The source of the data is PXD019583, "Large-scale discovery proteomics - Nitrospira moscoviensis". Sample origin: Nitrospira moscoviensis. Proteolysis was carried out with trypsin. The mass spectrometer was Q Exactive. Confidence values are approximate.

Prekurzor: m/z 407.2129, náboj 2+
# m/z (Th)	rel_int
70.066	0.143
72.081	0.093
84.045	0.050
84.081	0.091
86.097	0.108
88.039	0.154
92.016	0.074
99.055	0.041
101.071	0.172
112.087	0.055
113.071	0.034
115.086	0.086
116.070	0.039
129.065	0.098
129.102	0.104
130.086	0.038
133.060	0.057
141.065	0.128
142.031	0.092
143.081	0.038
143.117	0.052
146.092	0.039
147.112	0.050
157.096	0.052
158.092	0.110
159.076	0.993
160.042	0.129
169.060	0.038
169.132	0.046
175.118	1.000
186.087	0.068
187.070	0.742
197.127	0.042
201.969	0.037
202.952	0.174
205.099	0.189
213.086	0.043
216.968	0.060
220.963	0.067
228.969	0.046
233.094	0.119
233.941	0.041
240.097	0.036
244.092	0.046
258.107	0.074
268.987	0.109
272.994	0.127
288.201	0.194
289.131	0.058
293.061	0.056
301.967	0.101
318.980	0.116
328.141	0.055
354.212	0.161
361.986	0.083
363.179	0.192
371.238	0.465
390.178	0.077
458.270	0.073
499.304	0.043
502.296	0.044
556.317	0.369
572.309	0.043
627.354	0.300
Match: DAAGQPVR (98%)
Error: -3.5 ppm | Explained intensity: 62% | Bond coverage: 4 of 7 | Order not shown by the fragments: D1-A2, G4-Q5, P6-V7
Annotated peaks:
70.066: imm P
72.081: imm V
84.045: imm Q-NH3
88.039: a_1
101.071: imm Q
112.087: imm R-NH3
115.086: internal AA-CO
129.065: internal AG
143.081: internal AA
158.092: y_1-NH3
159.076: a_2
169.060: b_2-H2O
169.132: internal PV-CO
175.118: y_1
186.087: internal GQ
187.070: b_2
197.127: internal PV
240.097: b_3-H2O
258.107: b_3
354.212: y_3-NH3
371.238: y_3
556.317: y_5
627.354: y_6